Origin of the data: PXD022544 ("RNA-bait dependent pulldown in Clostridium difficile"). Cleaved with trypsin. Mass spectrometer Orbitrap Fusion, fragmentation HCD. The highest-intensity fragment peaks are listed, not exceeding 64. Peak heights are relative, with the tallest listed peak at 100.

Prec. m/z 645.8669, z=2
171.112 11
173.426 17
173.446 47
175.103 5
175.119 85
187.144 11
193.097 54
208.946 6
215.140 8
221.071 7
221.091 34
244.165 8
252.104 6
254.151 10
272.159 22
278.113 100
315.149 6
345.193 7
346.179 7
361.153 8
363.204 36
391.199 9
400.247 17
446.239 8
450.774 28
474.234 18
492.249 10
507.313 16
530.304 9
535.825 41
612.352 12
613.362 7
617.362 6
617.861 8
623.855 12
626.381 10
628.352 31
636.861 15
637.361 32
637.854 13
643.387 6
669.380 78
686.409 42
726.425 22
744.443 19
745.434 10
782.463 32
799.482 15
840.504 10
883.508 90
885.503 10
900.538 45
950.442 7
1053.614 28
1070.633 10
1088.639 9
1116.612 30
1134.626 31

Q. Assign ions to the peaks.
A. 278.113 is b3; 883.508 is y8-NH3; 175.119 is y1; 669.380 is y6-NH3; 193.097 is a2; 900.538 is y8; 686.409 is y6; 535.825 is y10 2+; 363.204 is a4; 221.091 is b2; 637.361 is precursor-NH3 2+; 782.463 is y7-NH3; 1116.612 is b11; 1053.614 is y10-NH3; 450.774 is y8 2+; 272.159 is internal GIT; 474.234 is b5-H2O; 400.247 is y7 2+; 507.313 is y9 2+; 799.482 is y7; 636.861 is precursor-H2O 2+; 612.352 is y5-NH3; 171.112 is internal GI; 187.144 is internal IT-CO; 254.151 is internal GIT-H2O; 492.249 is b5; 1070.633 is y10; 391.199 is b4; 617.861 is y11 2+ 13C; 215.140 is internal IT; 617.362 is y11 2+

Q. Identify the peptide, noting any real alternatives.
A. GYGITIGNALRR
Assignment confidence: 99%

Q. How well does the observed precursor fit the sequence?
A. The m/z should be 645.8675 in theory, so the error is -0.9 ppm.